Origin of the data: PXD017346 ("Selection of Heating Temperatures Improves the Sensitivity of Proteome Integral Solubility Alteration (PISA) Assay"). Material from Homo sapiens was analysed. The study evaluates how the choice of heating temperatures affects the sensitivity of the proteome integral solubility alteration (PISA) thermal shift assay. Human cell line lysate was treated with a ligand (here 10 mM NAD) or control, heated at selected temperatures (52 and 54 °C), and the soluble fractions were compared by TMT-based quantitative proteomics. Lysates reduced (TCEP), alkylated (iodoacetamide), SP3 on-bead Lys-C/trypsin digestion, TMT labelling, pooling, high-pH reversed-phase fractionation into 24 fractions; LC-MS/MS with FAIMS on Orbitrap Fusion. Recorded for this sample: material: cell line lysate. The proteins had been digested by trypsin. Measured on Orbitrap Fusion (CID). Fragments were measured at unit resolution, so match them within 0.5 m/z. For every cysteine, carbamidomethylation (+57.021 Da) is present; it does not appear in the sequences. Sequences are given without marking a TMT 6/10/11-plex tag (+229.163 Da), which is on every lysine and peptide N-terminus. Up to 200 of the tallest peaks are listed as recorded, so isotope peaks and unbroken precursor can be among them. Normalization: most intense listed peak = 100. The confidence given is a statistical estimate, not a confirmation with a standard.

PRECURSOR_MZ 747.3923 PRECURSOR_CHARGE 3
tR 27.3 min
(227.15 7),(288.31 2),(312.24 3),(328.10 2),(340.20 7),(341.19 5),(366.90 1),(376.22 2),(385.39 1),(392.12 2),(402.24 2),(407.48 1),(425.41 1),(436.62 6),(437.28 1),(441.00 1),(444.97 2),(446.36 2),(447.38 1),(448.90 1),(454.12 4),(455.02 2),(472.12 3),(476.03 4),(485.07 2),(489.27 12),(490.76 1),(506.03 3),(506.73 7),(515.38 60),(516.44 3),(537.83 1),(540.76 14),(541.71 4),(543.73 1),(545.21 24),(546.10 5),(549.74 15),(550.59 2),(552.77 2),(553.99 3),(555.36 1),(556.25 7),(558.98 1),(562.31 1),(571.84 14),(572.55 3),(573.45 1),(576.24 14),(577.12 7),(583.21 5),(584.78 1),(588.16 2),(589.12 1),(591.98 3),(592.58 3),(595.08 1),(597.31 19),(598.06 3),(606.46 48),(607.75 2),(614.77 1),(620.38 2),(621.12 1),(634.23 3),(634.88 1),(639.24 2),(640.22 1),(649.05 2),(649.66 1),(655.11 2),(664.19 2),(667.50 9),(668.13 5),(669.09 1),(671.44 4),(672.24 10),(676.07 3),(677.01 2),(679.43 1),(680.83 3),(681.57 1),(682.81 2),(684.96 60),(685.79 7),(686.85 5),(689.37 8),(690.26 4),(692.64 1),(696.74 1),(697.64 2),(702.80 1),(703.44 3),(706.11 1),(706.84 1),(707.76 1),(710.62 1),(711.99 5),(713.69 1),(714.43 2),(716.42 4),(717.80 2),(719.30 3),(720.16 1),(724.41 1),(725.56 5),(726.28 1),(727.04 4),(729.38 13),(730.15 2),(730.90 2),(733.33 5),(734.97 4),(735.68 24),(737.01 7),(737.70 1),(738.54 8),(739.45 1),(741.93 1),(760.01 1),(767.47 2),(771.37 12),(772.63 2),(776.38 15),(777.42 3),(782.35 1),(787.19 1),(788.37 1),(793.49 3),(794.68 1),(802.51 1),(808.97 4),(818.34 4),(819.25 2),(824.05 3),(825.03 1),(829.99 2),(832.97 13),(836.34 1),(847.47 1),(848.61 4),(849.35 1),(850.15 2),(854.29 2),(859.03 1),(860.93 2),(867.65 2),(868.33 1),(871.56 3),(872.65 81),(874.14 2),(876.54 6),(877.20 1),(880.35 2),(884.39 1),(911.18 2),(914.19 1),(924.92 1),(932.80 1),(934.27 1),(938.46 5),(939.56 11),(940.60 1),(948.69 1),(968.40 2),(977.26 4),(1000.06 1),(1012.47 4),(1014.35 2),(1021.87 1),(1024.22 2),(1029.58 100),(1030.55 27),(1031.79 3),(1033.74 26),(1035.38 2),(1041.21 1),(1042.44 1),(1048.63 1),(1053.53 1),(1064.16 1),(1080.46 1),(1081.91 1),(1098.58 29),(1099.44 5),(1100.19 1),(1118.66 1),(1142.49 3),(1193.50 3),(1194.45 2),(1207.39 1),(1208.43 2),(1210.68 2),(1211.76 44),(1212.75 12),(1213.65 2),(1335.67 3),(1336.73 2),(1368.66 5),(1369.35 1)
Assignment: SEVPETPEIPNELSSNIR, secure, 99%
Formula: C93[13C]4H159N24[15N]O35
Precursor error: +0.7 ppm
Explained intensity: 63%
Backbone bonds with an ion: 11 of 17
Protein match: TRAF3-interacting protein 1 (TRAF3IP1, Q8TDR0)
Position in protein: 439-456
Neutral mass: 2239.155 Da
Interpreted peaks:
288.31  y2
489.27  y4
576.24  y5
689.37  y6
818.34  y7
1029.58  y9
515.38  y9^2
1142.49  y10
571.84  y10^2
1368.66  y12
684.96  y12^2
735.68  y13^2
848.61  y15^2
545.21  b3
771.37  b5
872.65  b6
1098.58  b8
549.74  b8^2
1211.76  b9
606.46  b9^2
776.38  b12^2
832.97  b13^2
1033.74  b17^2
671.44  y6-18
672.24  y6-17
597.31  b9-18^2
546.10  b3 iso1
577.12  y5 iso1
690.26  y6 iso1
819.25  y7 iso1
1030.55  y9 iso1
1099.44  b8 iso1
1212.75  b9 iso1